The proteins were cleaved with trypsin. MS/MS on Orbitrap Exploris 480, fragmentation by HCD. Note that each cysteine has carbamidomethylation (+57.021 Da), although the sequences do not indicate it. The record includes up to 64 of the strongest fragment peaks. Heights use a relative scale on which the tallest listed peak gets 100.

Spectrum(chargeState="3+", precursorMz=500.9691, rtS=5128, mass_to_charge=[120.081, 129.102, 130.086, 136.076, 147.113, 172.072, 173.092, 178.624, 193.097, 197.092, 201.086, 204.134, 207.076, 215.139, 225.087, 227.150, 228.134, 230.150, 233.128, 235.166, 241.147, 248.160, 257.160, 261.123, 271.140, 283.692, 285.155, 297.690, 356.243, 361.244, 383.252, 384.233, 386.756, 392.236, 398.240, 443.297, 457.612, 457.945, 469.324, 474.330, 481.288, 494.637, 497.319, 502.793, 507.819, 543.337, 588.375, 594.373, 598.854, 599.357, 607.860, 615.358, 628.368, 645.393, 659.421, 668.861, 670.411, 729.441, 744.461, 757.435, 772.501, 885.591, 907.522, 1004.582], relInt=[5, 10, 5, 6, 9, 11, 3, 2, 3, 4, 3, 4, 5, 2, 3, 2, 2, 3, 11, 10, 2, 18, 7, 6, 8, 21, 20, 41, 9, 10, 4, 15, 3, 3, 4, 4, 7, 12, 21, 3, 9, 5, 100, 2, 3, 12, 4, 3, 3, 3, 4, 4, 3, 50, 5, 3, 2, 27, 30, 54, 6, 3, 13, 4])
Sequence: ARGVLPYVGNLITK (prob. 99%)
Modified residues: none | Error: +2.0 ppm | Share of listed intensity explained: 75% | Cleavages seen: 10 of 13 | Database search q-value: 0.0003 | Observed mass: 1499.885 Da | Residues the ladder does not order: A1-V4
Assignments: 147.113 [y1] | 248.160 [y2] | 361.244 [y3] | 474.330 [y4] | 588.375 [y5] | 645.393 [y6] | 744.461 [y7] | 907.522 [y8] | 1004.582 [y9] | 502.793 [y9++] | 384.233 [b4] | 497.319 [b5] | 594.373 [b6] | 297.690 [b6++] | 757.435 [b7] | 129.102 [y1-H2O] | 130.086 [y1-NH3] | 230.150 [y2-H2O] | 628.368 [y6-NH3] | 356.243 [a4] | 469.324 [a5] | 729.441 [a7] | 172.072 [int. GN] | 215.139 [int. IT] | 228.134 [int. NL] | 233.128 [int. PY-CO] | 261.123 [int. PY] | 271.140 [int. VGN] | 285.155 [int. GNL] | 398.240 [int. GNLI] | 136.076 [imm Y]